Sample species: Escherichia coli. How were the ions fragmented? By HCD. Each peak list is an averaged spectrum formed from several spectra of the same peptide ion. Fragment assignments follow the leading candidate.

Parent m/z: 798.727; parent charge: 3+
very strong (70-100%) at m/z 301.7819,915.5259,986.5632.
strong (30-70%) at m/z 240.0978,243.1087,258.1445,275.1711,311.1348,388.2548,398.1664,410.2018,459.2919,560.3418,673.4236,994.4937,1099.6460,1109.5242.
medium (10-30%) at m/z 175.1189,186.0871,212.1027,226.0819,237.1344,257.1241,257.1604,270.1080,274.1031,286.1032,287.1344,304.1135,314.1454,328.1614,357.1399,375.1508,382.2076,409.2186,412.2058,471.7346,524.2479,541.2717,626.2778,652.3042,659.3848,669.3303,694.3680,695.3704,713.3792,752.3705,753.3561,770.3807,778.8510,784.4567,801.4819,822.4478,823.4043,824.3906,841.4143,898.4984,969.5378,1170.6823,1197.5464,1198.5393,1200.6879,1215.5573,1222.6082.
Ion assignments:
| m/z | ion |
|---|---|
| 186.0871 | int(AN) |
| 240.0978 | b2-NH3 |
| 243.1087 | int(NQ) |
| 257.1241 | b2 |
| 257.1604 | y2-H2O |
| 258.1445 | y2-NH3 |
| 275.1711 | y2 |
| 311.1348 | b3-NH3 |
| 314.1454 | int(ANQ) |
| 328.1614 | b3 |
| 388.2548 | y3 |
| 409.2186 | b4-H2O |
| 410.2018 | b4-NH3 |
| 459.2919 | y4 |
| 524.2479 | b5-NH3 |
| 541.2717 | b5 |
| 560.3418 | y5 |
| 652.3042 | b6-NH3 |
| 669.3303 | b6 |
| 673.4236 | y6 |
| 752.3705 | b7-H2O |
| 753.3561 | b7-NH3 |
| 770.3807 | b7 |
| 784.4567 | y7-NH3 |
| 801.4819 | y7 |
| 823.4043 | b8-H2O |
| 824.3906 | b8-NH3 |
| 841.4143 | b8 |
| 898.4984 | y8-NH3 |
| 915.5259 | y8 |
| 969.5378 | y9-NH3 |
| 986.5632 | y9 |
| 1099.6460 | y10 |
| 1170.6823 | y11 |
| 1197.5464 | b12-H3PO4 |
| 1198.5393 | b12-H3PO4 M+1 |
ID: QQAVNQTATS[Phospho]DALANQLTALQK
Posterior probability: 65%
Close rivals: QQAVNQTAT[Phospho]SDALANQLTALQK 30%
These differ only in where the modification sits.
Organism: Escherichia coli